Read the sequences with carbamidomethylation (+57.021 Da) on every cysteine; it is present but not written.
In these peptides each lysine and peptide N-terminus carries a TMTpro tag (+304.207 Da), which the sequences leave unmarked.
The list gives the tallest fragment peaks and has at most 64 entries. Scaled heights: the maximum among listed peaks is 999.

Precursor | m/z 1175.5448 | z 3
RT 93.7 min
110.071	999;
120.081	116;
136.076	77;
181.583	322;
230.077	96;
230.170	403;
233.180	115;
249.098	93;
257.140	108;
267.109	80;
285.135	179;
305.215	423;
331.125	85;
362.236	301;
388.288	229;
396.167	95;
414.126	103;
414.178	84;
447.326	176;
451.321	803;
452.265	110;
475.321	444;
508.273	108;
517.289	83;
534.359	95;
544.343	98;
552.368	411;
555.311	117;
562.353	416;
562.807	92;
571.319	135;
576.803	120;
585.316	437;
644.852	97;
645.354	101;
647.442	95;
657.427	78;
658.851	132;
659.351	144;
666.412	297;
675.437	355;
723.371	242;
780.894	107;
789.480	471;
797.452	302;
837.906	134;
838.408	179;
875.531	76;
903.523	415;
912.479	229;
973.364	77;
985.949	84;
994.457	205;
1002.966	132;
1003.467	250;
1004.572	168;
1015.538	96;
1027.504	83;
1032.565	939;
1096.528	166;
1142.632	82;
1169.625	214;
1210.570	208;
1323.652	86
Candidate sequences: {"GISLNNEHFENDTNDVLNS[Phospho]DDMNTK": 0.99}
Formula: C131[13C]14H229N36[15N]4O57PS; Monoisotopic mass: 3523.6060 Da; Error: +1.9 ppm; Intensity explained: 82%; Bonds covered: 18 of 24; Species: Plasmodium falciparum; Precursor neutral mass: 3523.613 Da
Fragment annotation:
- 110.071: immonium H
- 1032.565: b7
- 451.321: y1
- 789.480: b5
- 475.321: b2
- 585.316: b8^2
- 305.215: cleaved tag
- 562.353: b3
- 903.523: b6
- 552.368: y2
- 675.437: b4
- 797.452: y4
- 362.236: b1
- 666.412: y3
- 1003.467: b15^2 13C
- 723.371: b10^2
- 912.479: y5
- 1169.625: b8
- 1210.570: y8-H3PO4
- 994.457: b15-NH3^2
- 838.408: b12^2 13C
- 285.135: internal HF
- 447.326: a2
- 1004.572: a7
- 1096.528: y7-H3PO4
- 659.351: b9^2 13C
- 837.906: b12^2
- 1002.966: b15^2
- 658.851: b9^2
- 576.803: b8-NH3^2
- 120.081: immonium F
- 257.140: internal HF-CO
- 544.343: b3-H2O
- 1015.538: b7-NH3
- 230.077: internal ND
- 396.167: internal EHF-H2O
- 647.442: a4
- 534.359: a3
- 249.098: internal EH-H2O
- 1323.652: y9-H3PO4
- 331.125: internal NDT
- 414.178: internal EHF
- 1027.504: y6
- 267.109: internal EH
- 657.427: b4-H2O
- 875.531: a6

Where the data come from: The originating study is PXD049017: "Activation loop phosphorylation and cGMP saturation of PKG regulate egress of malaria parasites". The sample under study is from Plasmodium falciparum 3D7. The study examines how stimulation loop phosphorylation (T695) and cGMP binding regulate the Plasmodium falciparum cGMP-dependent protein kinase PKG during egress. Schizonts from a PKG-GFP control line and rapamycin-treated T695A and T695E mutant lines were synchronised with compound 2, released for 15 minutes, and profiled by TMTpro 18-plex phosphoproteomics. All conditions are mixed in each run. Experimental condition: strain: 3D7; material: schizonts; treatment: compound 2 for 2 h then washout for 15 min; extract: phosphopeptides (SMOAC TiO2 and Fe-NTA), high pH reversed-phase fraction; tmt mix: PKG-GFP control, pkg T695A and pkg T695E lines (rapamycin treated), 3 biological x 2 technical replicates; fraction: 4. Enzymatic digestion was performed using trypsin. The spectra come from Orbitrap Eclipse, and fragmentation was by HCD.